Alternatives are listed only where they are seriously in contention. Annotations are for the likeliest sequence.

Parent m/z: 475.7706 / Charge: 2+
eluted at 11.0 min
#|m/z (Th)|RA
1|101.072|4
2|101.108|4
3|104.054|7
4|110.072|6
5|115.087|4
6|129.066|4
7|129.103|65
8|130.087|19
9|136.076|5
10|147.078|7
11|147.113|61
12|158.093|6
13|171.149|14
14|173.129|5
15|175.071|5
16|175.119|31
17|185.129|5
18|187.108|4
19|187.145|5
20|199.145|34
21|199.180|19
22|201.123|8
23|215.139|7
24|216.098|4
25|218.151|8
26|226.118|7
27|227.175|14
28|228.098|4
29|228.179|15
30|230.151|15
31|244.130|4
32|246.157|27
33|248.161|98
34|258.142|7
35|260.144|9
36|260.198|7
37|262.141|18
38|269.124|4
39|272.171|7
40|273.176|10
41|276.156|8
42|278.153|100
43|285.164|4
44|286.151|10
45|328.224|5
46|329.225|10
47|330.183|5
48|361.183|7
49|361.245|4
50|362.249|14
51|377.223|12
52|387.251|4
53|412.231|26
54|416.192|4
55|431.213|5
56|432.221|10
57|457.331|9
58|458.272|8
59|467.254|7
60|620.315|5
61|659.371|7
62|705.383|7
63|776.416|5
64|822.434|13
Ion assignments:
147.113  y1 +K
218.151  y2 +A
659.371  y6
330.183  y6^2
822.434  y7 +Y
620.315  b5
129.103  y1-H2O
130.087  y1-NH3
201.123  y2-NH3
101.108  a1
467.254  prec-NH3^2
101.072  imm Q
136.076  imm Y
Proposed sequence: KYQEALAK
Match confidence: confident, 98%
Also possible: none close
Monoisotopic mass: 949.5233 Da
Explained intensity: 24%
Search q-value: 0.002
Specificity: one end was not made by the enzyme
Residues the ladder does not order: Q3-A5

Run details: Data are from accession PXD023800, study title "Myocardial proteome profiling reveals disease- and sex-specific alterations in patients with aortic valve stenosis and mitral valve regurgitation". Sample origin: Homo sapiens. enzyme=trypsin. Frag. method: HCD.